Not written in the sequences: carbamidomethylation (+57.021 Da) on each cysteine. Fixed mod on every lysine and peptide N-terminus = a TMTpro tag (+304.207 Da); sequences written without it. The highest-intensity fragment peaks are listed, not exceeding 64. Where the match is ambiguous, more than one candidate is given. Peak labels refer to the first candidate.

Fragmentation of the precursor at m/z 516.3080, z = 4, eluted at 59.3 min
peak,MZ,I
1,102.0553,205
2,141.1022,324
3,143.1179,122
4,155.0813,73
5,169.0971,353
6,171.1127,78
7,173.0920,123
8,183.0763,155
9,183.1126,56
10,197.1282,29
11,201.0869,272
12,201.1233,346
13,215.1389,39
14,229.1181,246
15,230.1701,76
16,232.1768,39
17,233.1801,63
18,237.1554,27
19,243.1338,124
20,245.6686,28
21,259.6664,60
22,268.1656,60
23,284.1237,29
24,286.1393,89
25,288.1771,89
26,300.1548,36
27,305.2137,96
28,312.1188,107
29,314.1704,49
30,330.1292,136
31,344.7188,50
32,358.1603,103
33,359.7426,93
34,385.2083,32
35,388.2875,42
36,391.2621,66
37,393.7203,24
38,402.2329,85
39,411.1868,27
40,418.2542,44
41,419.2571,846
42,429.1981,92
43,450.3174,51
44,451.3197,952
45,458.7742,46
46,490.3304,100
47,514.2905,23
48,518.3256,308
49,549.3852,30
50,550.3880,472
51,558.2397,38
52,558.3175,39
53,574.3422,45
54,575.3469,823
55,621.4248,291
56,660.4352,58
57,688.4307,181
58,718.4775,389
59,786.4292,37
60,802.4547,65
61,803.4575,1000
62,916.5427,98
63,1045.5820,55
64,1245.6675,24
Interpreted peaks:
102.0553 Imm-E
141.1022 PA-CO internal
143.1179 GL-CO internal
169.0971 PA internal
171.1127 GL internal
173.0920 EA-CO internal
183.0763 EA-H2O internal
197.1282 VP internal
201.0869 EA internal
201.1233 LD-CO internal
215.1389 IE-CO internal
229.1181 LD internal
243.1338 IE internal
268.1656 VPA internal
286.1393 GLD internal
300.1548 AEV internal
305.2137 cleaved tag
312.1188 EAE-H2O internal
314.1704 IEA internal
330.1292 EAE internal
358.1603 DIE internal
359.7426 y4 2+
385.2083 VGLD internal
391.2621 a1
419.2571 b1
429.1981 DIEA internal
451.3197 y1
490.3304 a2
518.3256 b2
550.3880 y2
558.3175 b3-NH3
575.3469 b3
621.4248 y3
660.4352 a4
688.4307 b4
718.4775 y4
786.4292 b5-NH3
803.4575 b5
916.5427 b6
1045.5820 b7
1245.6675 b9
Proposed peptide: NVGLDIEAEVPAVK
Confidence: 99%
Other possibilities: n/a
Modifications: only the fixed ones
Molecular formula: C80[13C]14H158N18[15N]4O28
Mass error: +3.0 ppm
Intensity explained: 89%
Source protein: T-complex protein 1 subunit theta (CCT8, P50990)
Location: 477-490
Species: Homo sapiens
Order not shown by the fragments: A8-E9

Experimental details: Biological source: Homo sapiens. The sample: strain: HEK293; material: cells; fraction: 8. Peptides were generated by digestion with trypsin. Acquired on Q Exactive with HCD.